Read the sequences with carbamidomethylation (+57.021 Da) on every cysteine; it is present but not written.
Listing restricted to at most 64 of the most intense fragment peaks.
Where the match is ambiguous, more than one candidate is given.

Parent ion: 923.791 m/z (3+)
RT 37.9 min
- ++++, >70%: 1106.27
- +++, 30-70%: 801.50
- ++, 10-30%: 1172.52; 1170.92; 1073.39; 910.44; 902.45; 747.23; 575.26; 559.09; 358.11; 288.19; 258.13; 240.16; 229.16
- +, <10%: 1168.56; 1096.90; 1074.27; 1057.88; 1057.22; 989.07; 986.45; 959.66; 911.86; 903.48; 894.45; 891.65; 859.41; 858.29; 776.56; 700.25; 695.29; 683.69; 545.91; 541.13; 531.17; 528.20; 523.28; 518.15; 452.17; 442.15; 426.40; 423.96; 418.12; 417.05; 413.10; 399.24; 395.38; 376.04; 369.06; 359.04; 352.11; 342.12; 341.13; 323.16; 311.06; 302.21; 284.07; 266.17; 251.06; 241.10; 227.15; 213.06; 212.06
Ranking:
1. KETAEPAAAIADVREEADSPAETELR	99%
Monoisotopic mass: 2768.3464 Da | Matched intensity: 45% | Backbone bonds with an ion: 8 of 25 | Source protein: Stage VI sporulation protein D (spoVID, P37963) | Position in protein: 272-297 | Organism: Bacillus subtilis
Interpreted peaks: 240.16: b2-H2O | 258.13: b2 | 288.19: y2 | 341.13: b3-H2O | 342.12: b3-NH3 | 399.24: y3-H2O | 801.50: y14^2 | 894.45: y16^2 | 902.45: y8 | 903.48: y8 13C | 986.45: y18^2 | 1106.27: y21^2 | 1168.56: b12 | 1170.92: y22^2

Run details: Source species: Bacillus subtilis subsp. subtilis NCIB 3610 = ATCC 6051 = DSM 10. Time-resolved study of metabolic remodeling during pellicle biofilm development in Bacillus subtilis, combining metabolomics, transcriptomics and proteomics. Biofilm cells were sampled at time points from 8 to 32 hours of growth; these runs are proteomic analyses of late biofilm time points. Experimental condition: strain: NCIB 3610; material: pellicle biofilm cells; time: 28 h. The proteins had been digested by trypsin. Fragmentation technique: HCD. Fragment masses are of low resolution, good to about 0.5 m/z.